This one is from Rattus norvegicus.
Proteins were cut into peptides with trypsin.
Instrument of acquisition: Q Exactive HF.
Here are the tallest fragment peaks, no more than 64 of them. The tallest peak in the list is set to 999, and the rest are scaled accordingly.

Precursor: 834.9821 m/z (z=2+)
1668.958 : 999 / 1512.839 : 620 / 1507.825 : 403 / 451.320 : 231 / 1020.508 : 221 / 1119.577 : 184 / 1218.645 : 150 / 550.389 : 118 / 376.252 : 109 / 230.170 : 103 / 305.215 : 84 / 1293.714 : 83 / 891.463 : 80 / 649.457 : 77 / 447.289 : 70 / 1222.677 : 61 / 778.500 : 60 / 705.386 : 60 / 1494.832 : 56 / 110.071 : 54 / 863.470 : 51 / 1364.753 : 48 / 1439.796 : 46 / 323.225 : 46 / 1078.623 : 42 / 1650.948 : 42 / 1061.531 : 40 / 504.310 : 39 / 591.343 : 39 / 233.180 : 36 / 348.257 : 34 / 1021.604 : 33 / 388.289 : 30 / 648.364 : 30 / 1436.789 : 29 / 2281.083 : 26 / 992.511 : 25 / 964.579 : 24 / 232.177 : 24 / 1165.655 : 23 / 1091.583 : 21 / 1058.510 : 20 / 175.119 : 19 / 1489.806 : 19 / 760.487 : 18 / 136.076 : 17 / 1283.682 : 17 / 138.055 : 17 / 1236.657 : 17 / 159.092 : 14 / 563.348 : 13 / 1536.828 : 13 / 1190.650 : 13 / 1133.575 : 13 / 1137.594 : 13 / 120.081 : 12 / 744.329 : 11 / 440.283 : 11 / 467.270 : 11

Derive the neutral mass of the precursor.
1667.950 Da; that is (m/z − 1.00728) times 2.

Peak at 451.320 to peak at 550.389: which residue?
The residue mass of valine (V) is 99.068, which matches the gap of 99.069.

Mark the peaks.
159.092 [W immonium], 305.215 [tag ion], 348.257 [a_1], 376.252 [b_1], 447.289 [b_2], 451.320 [y_1], 504.310 [b_3], 550.389 [y_2], 563.348 [a_4], 591.343 [b_4], 648.364 [b_5], 649.457 [y_3], 705.386 [b_6], 760.487 [y_4-H2O], 778.500 [y_4], 863.470 [a_7], 891.463 [b_7], 964.579 [y_5], 992.511 [a_8], 1020.508 [b_8], 1021.604 [y_6], 1078.623 [y_7], 1091.583 [a_9], 1119.577 [b_9], 1165.655 [y_8], 1190.650 [a_10], 1218.645 [b_10], 1222.677 [y_9], 1293.714 [y_10], 1668.958 [precursor]

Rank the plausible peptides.
[+304.2071]-AAGSGGWEVVK[+304.2071]
Posterior probability: 99%
Lower-ranked matches: n/a

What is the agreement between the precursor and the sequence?
Computed m/z 834.9819, giving +0.3 ppm error.

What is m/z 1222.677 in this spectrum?
The m/z 1222.677 peak is y_9, meaning the last 9 residues (GSGGWEVVK), charge 1+.